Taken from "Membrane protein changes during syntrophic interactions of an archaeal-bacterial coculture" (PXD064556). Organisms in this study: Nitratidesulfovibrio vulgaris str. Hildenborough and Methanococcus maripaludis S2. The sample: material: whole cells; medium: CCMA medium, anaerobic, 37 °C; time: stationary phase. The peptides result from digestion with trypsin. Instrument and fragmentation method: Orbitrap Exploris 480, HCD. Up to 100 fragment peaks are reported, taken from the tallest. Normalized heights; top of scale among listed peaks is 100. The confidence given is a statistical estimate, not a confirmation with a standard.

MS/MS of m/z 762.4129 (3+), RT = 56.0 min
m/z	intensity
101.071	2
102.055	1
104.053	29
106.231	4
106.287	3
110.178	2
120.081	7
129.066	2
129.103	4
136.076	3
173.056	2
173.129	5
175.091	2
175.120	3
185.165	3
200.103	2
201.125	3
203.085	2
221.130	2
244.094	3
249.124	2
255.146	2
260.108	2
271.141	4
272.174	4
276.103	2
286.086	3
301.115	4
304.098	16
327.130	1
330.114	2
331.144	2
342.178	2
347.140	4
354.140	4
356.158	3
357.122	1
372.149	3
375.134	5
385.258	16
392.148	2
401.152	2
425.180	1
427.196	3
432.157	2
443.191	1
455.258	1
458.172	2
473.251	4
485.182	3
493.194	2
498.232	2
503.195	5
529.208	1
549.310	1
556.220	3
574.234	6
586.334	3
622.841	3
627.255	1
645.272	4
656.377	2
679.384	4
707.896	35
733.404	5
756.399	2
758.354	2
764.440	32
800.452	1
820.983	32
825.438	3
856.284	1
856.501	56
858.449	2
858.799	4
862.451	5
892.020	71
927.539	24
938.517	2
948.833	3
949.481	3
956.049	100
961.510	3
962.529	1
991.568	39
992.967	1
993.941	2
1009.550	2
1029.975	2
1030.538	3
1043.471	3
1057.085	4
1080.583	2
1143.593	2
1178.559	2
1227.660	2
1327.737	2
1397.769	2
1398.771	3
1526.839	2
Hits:
1. GDMAGAAAILGLFAALGERDLPR 0.99
Mods: none
Calculated monoisotopic mass: 2284.1998 Da
Intensity explained: 80%
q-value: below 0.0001
Source protein: Probable cytosol aminopeptidase (pepA, Q72F03)
Organism: Nitratidesulfovibrio vulgaris
Annotated peaks: 101.071 AG-CO internal; 102.055 E immonium; 104.053 M immonium; 120.081 F immonium; 129.066 AG internal; 173.056 b2; 175.091 MA-CO internal; 175.120 y1; 200.103 AGA internal; 203.085 MA internal; 255.146 y2-NH3; 260.108 MAG internal; 271.141 AGAA internal; 272.174 y2; 276.103 a3; 286.086 b3-H2O; 304.098 b3; 331.144 MAGA internal; 347.140 a4; 357.122 b4-H2O; 375.134 b4; 385.258 y3; 432.157 b5; 485.182 b6-H2O; 503.195 b6; 549.310 y10²⁺; 556.220 b7-H2O; 574.234 b7; 622.841 y11²⁺; 627.255 b8-H2O; 645.272 b8; 679.384 y12²⁺; 707.896 y13²⁺; 758.354 b9; 764.440 y14²⁺; 820.983 y15²⁺; 856.501 y16²⁺; 892.020 y17²⁺; 927.539 y18²⁺; 938.517 y8-NH3; 956.049 y19²⁺; 991.568 y20²⁺; 1009.550 y9-NH3; 1057.085 y21²⁺; 1080.583 y10-NH3; 1227.660 y11-NH3; 1397.769 y13-NH3